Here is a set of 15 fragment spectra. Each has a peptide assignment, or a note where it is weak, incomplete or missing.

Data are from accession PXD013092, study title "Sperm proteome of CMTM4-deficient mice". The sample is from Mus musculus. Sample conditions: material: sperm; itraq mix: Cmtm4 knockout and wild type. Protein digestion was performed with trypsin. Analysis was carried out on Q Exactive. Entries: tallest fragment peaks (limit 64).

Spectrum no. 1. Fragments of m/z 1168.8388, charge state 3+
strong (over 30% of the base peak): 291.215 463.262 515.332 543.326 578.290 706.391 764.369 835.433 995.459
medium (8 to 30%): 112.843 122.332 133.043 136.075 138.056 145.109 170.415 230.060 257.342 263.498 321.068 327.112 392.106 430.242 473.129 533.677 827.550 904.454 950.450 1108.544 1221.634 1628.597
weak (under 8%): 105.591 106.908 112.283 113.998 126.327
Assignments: 133.043: immonium C(cam), 136.075: immonium Y, 145.109: cleaved tag, 291.215: y1+, 321.068: int C(cam)C(cam), 392.106: int C(cam)AC(cam), 430.242: b3+, 463.262: y3+, 515.332: a4+, 543.326: b4+, 578.290: y4+, 706.391: b5+, 764.369: y5+, 835.433: b6+, 950.450: y6+, 995.459: b7+, 1108.544: b8+, 1221.634: b9+
What it could be:
#1 (itraq4)-LDGLYEC(cam)ILC(cam)AC(cam)C(cam)STSC(cam)PSYWWN(deam)GDK(itraq4): fairly high, 90%
Molecular formula: C145[13C]6H222N36[15N]2O48S5; Error: +2.9 ppm; Protein match: Succinate dehydrogenase [ubiquinone] iron-sulfur subunit, mitochondrial (Sdhb, Q9CQA3); Measured neutral mass: 3503.495 Da

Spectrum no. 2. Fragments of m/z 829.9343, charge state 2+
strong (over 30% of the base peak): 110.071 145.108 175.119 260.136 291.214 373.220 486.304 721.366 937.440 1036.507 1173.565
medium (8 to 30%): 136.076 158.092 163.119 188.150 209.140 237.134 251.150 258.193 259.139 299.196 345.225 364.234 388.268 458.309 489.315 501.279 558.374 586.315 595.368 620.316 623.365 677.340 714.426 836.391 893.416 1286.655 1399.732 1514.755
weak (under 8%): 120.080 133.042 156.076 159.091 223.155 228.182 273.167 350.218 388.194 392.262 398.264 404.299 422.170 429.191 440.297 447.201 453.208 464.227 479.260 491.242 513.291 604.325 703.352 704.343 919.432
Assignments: 110.071: immonium H, 145.108: cleaved tag, 158.092: y1-NH3+, 175.119: y1+, 209.140: int HV-CO, 223.155: int LH-CO, 237.134: int HV, 251.150: int LH, 259.139: y2-NH3+, 260.136: b1+, 345.225: a2+, 350.218: int LHV, 364.234: int LLH, 373.220: b2+, 447.201: y4-NH3+, 453.208: int HVTD, 458.309: a3+, 464.227: y4+, 486.304: b3+, 595.368: a4+, 620.316: y6+, 623.365: b4+, 703.352: y7-H2O+, 704.343: y7-NH3+, 721.366: y7+, 836.391: y8+, 919.432: y9-H2O+, 937.440: y9+, 1036.507: y10+, 1173.565: y11+, 1286.655: y12+, 1399.732: y13+
What it could be:
#1 (itraq4)-N(deam)LLHVTDTGVGMTR: high, 99%
Molecular formula: C67[13C]3H119N20[15N]O23S; Error: -2.3 ppm; Protein match: Endoplasmin (Hsp90b1, P08113); Measured neutral mass: 1657.854 Da

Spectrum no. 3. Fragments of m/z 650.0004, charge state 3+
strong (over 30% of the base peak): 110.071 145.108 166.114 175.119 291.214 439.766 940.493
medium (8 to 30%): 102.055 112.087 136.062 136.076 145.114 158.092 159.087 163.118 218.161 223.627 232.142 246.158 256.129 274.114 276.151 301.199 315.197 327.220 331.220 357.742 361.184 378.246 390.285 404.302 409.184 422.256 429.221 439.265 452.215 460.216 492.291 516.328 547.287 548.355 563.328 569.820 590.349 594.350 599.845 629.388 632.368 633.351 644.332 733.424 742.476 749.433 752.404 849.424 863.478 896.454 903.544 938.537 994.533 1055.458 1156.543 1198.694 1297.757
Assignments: 102.055: immonium E, 112.087: immonium R-NH3, 145.108: cleaved tag, 158.092: y1-NH3+, 166.114: y2++, 175.119: y1+, 223.627: y3++, 315.197: b4++, 331.220: y2+, 429.221: y3-NH3+, 460.216: y7++, 629.388: b4+, 644.332: p-NH3+++, 742.476: b5+
What it could be:
#1 (itraq4)-RLQSIGTENTEEN(deam)RR: low, 55%
Measured neutral mass: 1946.979 Da

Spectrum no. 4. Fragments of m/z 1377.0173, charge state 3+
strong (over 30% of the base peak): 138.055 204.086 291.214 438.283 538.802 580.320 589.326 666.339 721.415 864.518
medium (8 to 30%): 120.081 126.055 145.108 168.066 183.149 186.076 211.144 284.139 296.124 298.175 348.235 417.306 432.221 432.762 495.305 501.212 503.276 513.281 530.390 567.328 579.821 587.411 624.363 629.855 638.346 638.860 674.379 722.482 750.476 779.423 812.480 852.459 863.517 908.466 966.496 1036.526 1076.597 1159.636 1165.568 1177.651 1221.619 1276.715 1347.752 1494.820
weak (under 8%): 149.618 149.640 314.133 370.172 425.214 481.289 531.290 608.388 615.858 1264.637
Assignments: 120.081: immonium F, 145.108: cleaved tag, 183.149: int PI-CO, 211.144: int PI, 284.139: int PW, 291.214: y1+, 296.124: int PDT-H2O, 298.175: int PIS, 314.133: int PDT, 370.172: int PSAN, 417.306: b1+, 432.762: b5++, 438.283: y2+, 481.289: b6++, 501.212: int PSANM, 530.390: b2+, 538.802: b7++, 580.320: b8-H2O++, 587.411: b3+, 589.326: b8++, 624.363: y3+, 629.855: b9-H2O++, 638.860: b9++, 674.379: b10++, 721.415: y4+, 722.482: a4+, 750.476: b4+, 852.459: y5+, 864.518: b5+, 966.496: y6+, 1076.597: b7+, 1159.636: b8-H2O+, 1177.651: b8+, 1221.619: y9+, 1276.715: b9+, 1347.752: b10+, 1494.820: b11+
What it could be:
#1 (itraq4)-K(itraq4)IGYNPDTVAFVPISGWN(deam)GDNMLEPSANMPWFK(itraq4): medium, 70%
#2 (itraq4)-K(itraq4)IGYNPDTVAFVPISGWNGDN(deam)MLEPSANMPWFK(itraq4): very low, 15%
Protein match: Elongation factor 1-alpha 1 (Eef1a1, P10126); Measured neutral mass: 4128.030 Da

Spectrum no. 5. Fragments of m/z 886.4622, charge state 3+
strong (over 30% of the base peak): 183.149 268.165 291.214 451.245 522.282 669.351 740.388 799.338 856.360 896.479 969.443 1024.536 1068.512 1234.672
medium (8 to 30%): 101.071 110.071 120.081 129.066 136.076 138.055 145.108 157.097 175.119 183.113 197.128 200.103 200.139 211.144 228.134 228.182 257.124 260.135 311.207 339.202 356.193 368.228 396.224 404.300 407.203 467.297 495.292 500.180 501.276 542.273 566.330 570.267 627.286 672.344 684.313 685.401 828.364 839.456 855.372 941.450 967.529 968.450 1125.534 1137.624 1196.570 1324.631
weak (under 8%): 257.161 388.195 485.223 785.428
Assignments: 101.071: immonium Q, 120.081: immonium F, 129.066: int GA, 136.076: immonium Y, 145.108: cleaved tag, 157.097: int VG, 183.149: int PL-CO, 197.128: int VP, 200.103: int AQ, 200.139: int QV-CO, 211.144: int PL, 228.134: int QV, 257.124: int GAQ, 260.135: b1+, 268.165: int PLG, 291.214: y1+, 339.202: int PLGA, 356.193: int VGAQ, 396.224: int AQVP, 407.203: b2+, 451.245: y2+, 495.292: int PLGAGV, 522.282: y3+, 542.273: a3+, 570.267: b3+, 627.286: b4+, 669.351: y4+, 684.313: b5+, 740.388: y5+, 839.456: y6+, 855.372: b7+, 896.479: y7+, 968.450: b8+, 1024.536: y9+, 1137.624: y10+, 1234.672: y11+
What it could be:
#1 (itraq4)-N(deam)FYGGNGIVGAQVPLGAGVAFAC(cam)K(itraq4) with an M+1 precursor: fairly high, 90%
Molecular formula: C115[13C]6H186N30[15N]2O33S; Protein match: Pyruvate dehydrogenase E1 component subunit alpha, testis-specific form, mitochondrial (Pdha2, P35487); Measured neutral mass: 2656.365 Da (M+1 peak)

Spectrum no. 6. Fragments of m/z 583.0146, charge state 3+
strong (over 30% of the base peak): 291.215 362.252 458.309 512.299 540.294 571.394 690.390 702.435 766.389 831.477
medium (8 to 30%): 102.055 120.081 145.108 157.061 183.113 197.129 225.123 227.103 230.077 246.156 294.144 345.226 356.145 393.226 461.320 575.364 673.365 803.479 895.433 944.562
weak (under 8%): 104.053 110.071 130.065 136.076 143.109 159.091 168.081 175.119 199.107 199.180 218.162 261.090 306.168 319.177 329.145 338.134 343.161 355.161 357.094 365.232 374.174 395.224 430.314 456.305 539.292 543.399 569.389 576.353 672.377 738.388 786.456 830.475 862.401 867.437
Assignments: 102.055: immonium E, 104.053: immonium M, 145.108: cleaved tag, 218.162: a1+, 230.077: int N(deam)N, 246.156: b1+, 261.090: int ME, 291.215: y1+, 329.145: int N(deam)NV, 343.161: int IN(deam)N, 345.226: b2+, 362.252: y2+, 374.174: int IME, 430.314: a3+, 458.309: b3+, 461.320: y3+, 543.399: a4+, 571.394: b4+, 575.364: y4+, 673.365: y5-NH3+, 690.390: y5+, 702.435: b5+, 803.479: y6+, 831.477: b6+, 944.562: b7+
What it could be:
#1 (itraq4)-TVLIMELIN(deam)NVAK(itraq4): medium, 75%
#2 (itraq4)-TVLIMELINN(deam)VAK(itraq4): very low, 25%
Protein match: ATP synthase F(1) complex catalytic subunit beta, mitochondrial (Atp5f1b, P56480); Measured neutral mass: 1746.022 Da

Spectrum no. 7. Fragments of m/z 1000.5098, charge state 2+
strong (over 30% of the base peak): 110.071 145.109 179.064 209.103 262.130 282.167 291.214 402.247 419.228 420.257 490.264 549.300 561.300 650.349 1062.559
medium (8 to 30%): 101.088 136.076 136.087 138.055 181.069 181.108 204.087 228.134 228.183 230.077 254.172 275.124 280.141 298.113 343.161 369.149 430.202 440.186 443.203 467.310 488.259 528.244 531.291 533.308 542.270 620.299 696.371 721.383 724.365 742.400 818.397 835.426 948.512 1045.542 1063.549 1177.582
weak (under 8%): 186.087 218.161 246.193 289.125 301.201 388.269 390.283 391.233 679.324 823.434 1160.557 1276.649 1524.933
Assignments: 110.071: immonium H, 136.076: immonium Y, 145.109: cleaved tag, 181.108: int HA-CO, 186.087: int NA, 209.103: int HA, 228.134: int NL, 230.077: int N(deam)N, 254.172: a1+, 280.141: int HAA, 282.167: b1+, 291.214: y1+, 343.161: int N(deam)NL, 391.233: a2+, 402.247: y2-H2O+, 419.228: b2+, 420.257: y2+, 443.203: int HAAY, 490.264: b3+, 531.291: y3-H2O+, 533.308: a4+, 549.300: y3+, 561.300: b4+, 650.349: y4+, 696.371: a5+, 721.383: y5+, 724.365: b5+, 818.397: y6-NH3+, 823.434: b6+, 835.426: y6+, 948.512: y7+, 1062.559: y8+, 1160.557: y9-NH3+, 1177.582: y9+, 1276.649: y10+
What it could be:
#1 (itraq4)-HHAAYVN(deam)NLNATEEK(itraq4): medium, 80%
#2 (itraq4)-HHAAYVNN(deam)LNATEEK(itraq4): very low, 20%
Protein match: Superoxide dismutase [Mn], mitochondrial (Sod2, P09671); Measured neutral mass: 1999.005 Da

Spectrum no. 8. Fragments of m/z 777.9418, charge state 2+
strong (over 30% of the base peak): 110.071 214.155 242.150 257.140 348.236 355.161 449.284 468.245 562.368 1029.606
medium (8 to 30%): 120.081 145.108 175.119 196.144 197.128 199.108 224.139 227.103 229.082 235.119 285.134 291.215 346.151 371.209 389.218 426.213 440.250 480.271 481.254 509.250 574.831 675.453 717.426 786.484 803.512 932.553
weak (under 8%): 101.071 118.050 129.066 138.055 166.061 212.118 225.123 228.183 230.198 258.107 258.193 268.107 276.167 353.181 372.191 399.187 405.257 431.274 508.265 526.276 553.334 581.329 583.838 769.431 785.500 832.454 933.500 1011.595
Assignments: 101.071: a1+, 110.071: immonium H, 120.081: immonium F, 145.108: cleaved tag, 199.108: int PE-CO, 214.155: a2+, 224.139: b2-H2O+, 225.123: b2-NH3+, 227.103: int PE, 235.119: int HP, 242.150: b2+, 257.140: int FH-CO, 258.107: int EQ, 285.134: int FH, 291.215: y1+, 348.236: y2+, 355.161: int PEQ, 371.209: b3-H2O+, 372.191: b3-NH3+, 389.218: b3+, 431.274: y3-H2O+, 449.284: y3+, 468.245: int PEQL, 508.265: b4-H2O+, 509.250: b4-NH3+, 526.276: b4+, 562.368: y4+, 574.831: y9-H2O++, 581.329: int PEQLI, 583.838: y9++, 675.453: y5+, 769.431: p-NH3++, 785.500: y6-H2O+, 786.484: y6-NH3+, 803.512: y6+, 932.553: y7+, 1011.595: y8-H2O+, 1029.606: y8+
What it could be:
#1 QLFHPEQLITGK(itraq4): high, 99%
Molecular formula: C69[13C]3H115N18[15N]O19; Error: +0.2 ppm; Measured neutral mass: 1553.869 Da

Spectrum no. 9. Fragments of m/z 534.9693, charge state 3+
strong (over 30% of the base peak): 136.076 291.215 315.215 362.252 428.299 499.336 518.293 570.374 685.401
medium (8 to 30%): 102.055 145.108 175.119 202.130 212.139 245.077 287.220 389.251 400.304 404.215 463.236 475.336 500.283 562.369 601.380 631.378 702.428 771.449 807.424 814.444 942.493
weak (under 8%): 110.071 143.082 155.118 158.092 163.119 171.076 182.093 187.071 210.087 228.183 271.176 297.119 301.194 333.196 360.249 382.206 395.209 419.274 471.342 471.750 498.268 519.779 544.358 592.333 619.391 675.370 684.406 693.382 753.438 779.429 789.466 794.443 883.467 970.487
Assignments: -
What it could be: no confident match
Measured neutral mass: 1601.886 Da

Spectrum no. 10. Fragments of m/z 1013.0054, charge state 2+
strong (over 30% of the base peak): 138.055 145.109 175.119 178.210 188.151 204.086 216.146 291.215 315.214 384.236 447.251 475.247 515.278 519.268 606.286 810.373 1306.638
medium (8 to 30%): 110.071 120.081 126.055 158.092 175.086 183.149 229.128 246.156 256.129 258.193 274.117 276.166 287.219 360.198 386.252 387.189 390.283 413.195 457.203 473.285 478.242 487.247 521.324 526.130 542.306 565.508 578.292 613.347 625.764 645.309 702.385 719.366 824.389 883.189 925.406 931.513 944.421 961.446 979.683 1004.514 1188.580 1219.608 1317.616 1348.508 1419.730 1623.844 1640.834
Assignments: 145.109: cleaved tag, 158.092: y1-NH3+, 175.119: y1+, 188.151: a1+, 216.146: b1+, 229.128: y2-NH3+, 246.156: y2+, 274.117: int AW(ox), 287.219: a2+, 315.214: b2+, 447.251: a3+, 475.247: b3+, 519.268: y4+, 578.292: a4+, 606.286: b4+, 645.309: y12-NH3++, 719.366: b5+, 1004.514: y9+, 1219.608: y11+, 1419.730: y13+
What it could be:
#1 (itraq4)-AVC(cam)MLSNTTAIAEAW(ox)AR: medium, 75%
Measured neutral mass: 2023.996 Da

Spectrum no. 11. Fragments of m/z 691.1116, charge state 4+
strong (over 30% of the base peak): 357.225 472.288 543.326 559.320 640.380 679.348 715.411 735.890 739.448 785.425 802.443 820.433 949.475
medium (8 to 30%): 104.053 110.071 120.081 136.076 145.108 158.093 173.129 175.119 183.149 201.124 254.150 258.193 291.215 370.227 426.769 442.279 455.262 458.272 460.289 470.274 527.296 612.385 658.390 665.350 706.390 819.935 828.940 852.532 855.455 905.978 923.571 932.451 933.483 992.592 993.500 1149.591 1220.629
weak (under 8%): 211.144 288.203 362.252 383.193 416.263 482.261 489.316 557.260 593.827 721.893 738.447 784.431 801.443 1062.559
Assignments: 104.053: immonium M, 110.071: immonium H, 136.076: immonium Y, 145.108: cleaved tag, 158.093: y1-NH3+, 173.129: int VT-CO, 175.119: y1+, 201.124: int VT, 258.193: b1+, 288.203: y2+, 357.225: y3+, 442.279: b3-H2O+, 458.272: y4+, 460.289: b3+, 559.320: y5+, 640.380: b5-H2O+, 658.390: b5+, 679.348: b11++, 715.411: y7+, 735.890: b12++, 784.431: y8-H2O+, 785.425: b13++, 802.443: y8+, 819.935: b14-H2O++, 820.433: b14-NH3++, 828.940: b14++, 855.455: b15-H2O++, 905.978: b16-H2O++, 933.483: y9+, 993.500: b8+, 1220.629: b10+
What it could be:
#1 (itraq4)-LTTPTYGDLNHLVSATMSGVTTS(-h2o)LR: medium, 70%
#2 (itraq4)-LTTPTYGDLNHLVSATMSGVTT(-h2o)SLR: very low, 15%
Protein match: Tubulin beta-6 chain (Tubb6, Q922F4); Measured neutral mass: 2760.417 Da

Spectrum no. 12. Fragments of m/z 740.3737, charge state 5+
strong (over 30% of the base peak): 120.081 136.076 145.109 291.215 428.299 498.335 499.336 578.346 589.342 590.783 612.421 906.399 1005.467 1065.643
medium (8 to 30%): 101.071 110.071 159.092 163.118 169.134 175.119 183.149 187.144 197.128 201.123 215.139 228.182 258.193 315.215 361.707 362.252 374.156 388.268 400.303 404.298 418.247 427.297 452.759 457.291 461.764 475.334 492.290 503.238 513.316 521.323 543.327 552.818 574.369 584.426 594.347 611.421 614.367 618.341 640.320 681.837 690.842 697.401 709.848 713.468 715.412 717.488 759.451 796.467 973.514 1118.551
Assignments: 101.071: immonium Q, 110.071: immonium H, 145.109: cleaved tag, 291.215: y1+, 362.252: y2+, 475.334: y3+, 590.783: b8++, 640.320: b9++, 681.837: b10-H2O++, 690.842: b10++, 709.848: y11++
What it could be:
#1 (itraq4)-MMVDK(itraq4)DGDVTITNDGATILSMMDVDHQIAK(itraq4) with an M+1 precursor: low, 60%
Measured neutral mass: 3696.832 Da (M+1 peak)

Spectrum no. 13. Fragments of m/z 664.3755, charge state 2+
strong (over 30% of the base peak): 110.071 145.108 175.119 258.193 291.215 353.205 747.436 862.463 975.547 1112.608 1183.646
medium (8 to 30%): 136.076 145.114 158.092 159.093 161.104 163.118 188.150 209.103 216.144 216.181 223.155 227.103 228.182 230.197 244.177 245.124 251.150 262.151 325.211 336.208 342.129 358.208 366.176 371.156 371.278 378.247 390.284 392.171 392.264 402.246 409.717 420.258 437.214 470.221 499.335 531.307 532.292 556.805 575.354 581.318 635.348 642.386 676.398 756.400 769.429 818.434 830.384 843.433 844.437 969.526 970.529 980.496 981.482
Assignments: 110.071: immonium H, 145.108: cleaved tag, 158.092: y1-NH3+, 175.119: y1+, 188.150: a1+, 216.144: b1+, 223.155: int HL-CO, 245.124: y2-NH3+, 251.150: int HL, 262.151: y2+, 325.211: a2+, 353.205: b2+, 358.208: y3-NH3+, 366.176: int HLD, 437.214: int HLDA, 556.805: y10++, 575.354: y5+, 581.318: b4+, 676.398: y6+, 747.436: y7+, 862.463: y8+, 975.547: y9+, 1112.608: y10+
What it could be:
#1 (itraq4)-AHLDATTVLSR: high, 99%
Molecular formula: C54[13C]3H98N17[15N]O18; Error: -1.0 ppm; Protein match: ATP synthase F(1) complex catalytic subunit beta, mitochondrial (Atp5f1b, P56480); Measured neutral mass: 1326.736 Da

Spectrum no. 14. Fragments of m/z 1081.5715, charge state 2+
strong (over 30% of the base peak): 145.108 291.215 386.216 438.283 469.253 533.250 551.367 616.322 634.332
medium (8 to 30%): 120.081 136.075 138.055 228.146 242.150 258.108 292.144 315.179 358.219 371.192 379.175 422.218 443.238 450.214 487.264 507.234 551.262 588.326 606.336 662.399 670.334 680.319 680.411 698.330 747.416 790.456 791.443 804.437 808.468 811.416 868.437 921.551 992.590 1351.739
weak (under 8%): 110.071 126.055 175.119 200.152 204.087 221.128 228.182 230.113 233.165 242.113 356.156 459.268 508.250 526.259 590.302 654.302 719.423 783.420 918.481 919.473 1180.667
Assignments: 120.081: immonium F, 145.108: cleaved tag, 230.113: int QE-CO, 242.150: int IQ, 258.108: int QE, 291.215: y1+, 292.144: b1+, 315.179: b2-CH4SO+, 371.192: int IQE, 379.175: b2+, 386.216: b3-CH4SO+, 422.218: a3+, 438.283: y2+, 450.214: b3+, 487.264: b4-CH4SO+, 533.250: b4-H2O+, 551.262: b4+, 551.367: y3+, 634.332: b5-CH4SO+, 662.399: y4-H2O+, 670.334: a5+, 680.319: b5-H2O+, 680.411: y4+, 698.330: b5+, 747.416: b6-CH4SO+, 783.420: a6+, 790.456: y5-H2O+, 791.443: y5-NH3+, 804.437: b7-CH4SO+, 808.468: y5+, 811.416: b6+, 868.437: b7+, 918.481: b8-CH4SO+, 921.551: y6+, 992.590: y7+, 1180.667: y9+, 1351.739: y11+
What it could be:
#1 (itraq4)-M(ox)SATFIGNSTAIQELFK(itraq4): low, 50%
#2 (itraq4)-M(ox)ASTFIGNSTAIQELFK(itraq4): very low, 35%
Measured neutral mass: 2161.128 Da

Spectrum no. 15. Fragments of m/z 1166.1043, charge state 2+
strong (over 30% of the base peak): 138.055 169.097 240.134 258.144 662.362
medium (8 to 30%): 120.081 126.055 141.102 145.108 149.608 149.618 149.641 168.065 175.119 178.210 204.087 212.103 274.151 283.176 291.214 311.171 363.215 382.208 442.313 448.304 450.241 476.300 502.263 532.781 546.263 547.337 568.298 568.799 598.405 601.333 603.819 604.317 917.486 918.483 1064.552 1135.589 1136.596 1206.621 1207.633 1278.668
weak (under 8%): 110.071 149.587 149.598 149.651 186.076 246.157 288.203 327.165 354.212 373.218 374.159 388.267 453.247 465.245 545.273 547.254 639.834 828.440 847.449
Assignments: 120.081: immonium F, 145.108: cleaved tag, 240.134: y3-H2O+, 258.144: y3+, 311.171: y4-H2O+, 363.215: b2+, 382.208: int PAAAA, 448.304: a3+, 476.300: b3+, 545.273: int PSAFAA, 547.337: b4+, 662.362: b5+, 828.440: b7-H2O+, 917.486: b8+, 918.483: b8+ iso1, 1064.552: b9+, 1135.589: b10+, 1136.596: b10+ iso1, 1206.621: b11+, 1207.633: b11+ iso1
What it could be:
#1 (itraq4)-AFLADPSAFAAAAPAAAATTAAPAA: fairly high, 90%
Molecular formula: C103[13C]3H163N26[15N]O32; Error: -3.8 ppm; Protein match: Large ribosomal subunit protein uL10 (Rplp0, P14869); Measured neutral mass: 2330.194 Da